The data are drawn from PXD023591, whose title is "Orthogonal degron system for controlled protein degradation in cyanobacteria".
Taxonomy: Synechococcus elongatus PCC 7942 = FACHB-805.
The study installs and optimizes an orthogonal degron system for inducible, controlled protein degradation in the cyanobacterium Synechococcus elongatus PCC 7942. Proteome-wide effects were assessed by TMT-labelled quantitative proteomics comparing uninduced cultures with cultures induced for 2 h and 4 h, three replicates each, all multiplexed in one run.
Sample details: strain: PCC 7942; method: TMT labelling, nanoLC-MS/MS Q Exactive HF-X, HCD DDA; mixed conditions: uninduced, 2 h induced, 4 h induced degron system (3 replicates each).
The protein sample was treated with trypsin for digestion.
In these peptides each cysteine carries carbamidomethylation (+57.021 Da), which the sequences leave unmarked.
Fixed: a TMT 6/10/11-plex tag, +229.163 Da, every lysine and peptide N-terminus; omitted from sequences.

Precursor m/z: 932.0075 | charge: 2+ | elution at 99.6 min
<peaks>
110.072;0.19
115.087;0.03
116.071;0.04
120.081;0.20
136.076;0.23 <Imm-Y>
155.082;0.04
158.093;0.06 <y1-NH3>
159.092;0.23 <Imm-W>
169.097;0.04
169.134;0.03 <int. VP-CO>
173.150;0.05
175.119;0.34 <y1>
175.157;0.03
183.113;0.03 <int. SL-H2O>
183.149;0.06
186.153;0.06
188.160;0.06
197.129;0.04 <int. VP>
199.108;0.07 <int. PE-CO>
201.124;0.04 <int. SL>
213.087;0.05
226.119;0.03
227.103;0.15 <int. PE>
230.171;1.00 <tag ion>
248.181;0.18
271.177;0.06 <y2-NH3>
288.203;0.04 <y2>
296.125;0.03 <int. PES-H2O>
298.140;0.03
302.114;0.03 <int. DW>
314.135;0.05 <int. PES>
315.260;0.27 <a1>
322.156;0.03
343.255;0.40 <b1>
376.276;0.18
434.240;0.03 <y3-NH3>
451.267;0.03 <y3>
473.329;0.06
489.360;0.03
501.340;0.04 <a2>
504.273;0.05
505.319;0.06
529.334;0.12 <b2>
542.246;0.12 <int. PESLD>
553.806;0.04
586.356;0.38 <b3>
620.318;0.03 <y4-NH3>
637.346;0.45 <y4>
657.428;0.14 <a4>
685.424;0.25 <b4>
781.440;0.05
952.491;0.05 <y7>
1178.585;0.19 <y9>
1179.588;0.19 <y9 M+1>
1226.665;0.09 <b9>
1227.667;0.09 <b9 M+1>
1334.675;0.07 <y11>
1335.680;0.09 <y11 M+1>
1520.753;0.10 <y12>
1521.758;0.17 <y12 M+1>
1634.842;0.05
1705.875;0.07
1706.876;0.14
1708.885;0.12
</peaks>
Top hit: LWGVPESLDWYLR (confidence 99%)
Mods: only the fixed ones
Formula: C87[13C]4H132N19[15N]O22
Monoisotopic mass: 1861.9930 Da
Precursor mass error: +4.0 ppm
Share of listed intensity explained: 74%
Cleavages seen: 9 of 12
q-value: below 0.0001
Protein: Probable anion transporting ATPase (Synpcc7942_2085, Q31LF4)
Location: 141-153
Protein's organism: Synechococcus elongatus
Order not fixed by the main ion series: P5-E6, S7-D9